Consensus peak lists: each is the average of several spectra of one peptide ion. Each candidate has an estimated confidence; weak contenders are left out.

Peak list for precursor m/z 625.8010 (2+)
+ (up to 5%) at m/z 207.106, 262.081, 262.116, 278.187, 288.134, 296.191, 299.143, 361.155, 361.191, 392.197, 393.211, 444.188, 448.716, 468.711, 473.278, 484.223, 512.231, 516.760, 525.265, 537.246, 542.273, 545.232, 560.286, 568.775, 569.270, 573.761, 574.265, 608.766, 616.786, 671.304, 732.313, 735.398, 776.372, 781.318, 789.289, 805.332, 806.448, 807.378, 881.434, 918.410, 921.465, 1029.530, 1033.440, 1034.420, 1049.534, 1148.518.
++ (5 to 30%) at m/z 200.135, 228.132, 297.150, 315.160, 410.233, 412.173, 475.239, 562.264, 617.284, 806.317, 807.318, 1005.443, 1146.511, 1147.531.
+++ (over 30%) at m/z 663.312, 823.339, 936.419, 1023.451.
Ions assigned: y2 +WR (361.19), y3 +N (475.24), y4 +S (562.26), y5 +T (663.31), y6 +C(cam) (823.34), y6²⁺ (412.17), y7 +I (936.42), y7²⁺ (468.71), y8 +S (1023.45), y8²⁺ (512.23), y9²⁺ +L (568.78), b2 +NL (228.13), b3 +S (315.16), y4-NH3 (545.23), y6-H2O (805.33), y6-NH3 (806.32), y7-H2O (918.41), y8-H2O (1005.44), b3-H2O (297.15), b4-H2O (410.23), b6-H2O (671.30), a2 (200.14), precursor-H2O²⁺ (616.79), precursor-NH3²⁺ (617.28), C(cam)T internal (262.08), y9²⁺ iso1 (569.27), y6-NH3 iso1 (807.32)
Candidates:
1. NLSIC(cam)TSNWR (confident)
Residues whose order the peaks leave open: W9-R10

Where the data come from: Organism(s): Zea mays. The fragments were produced by CID.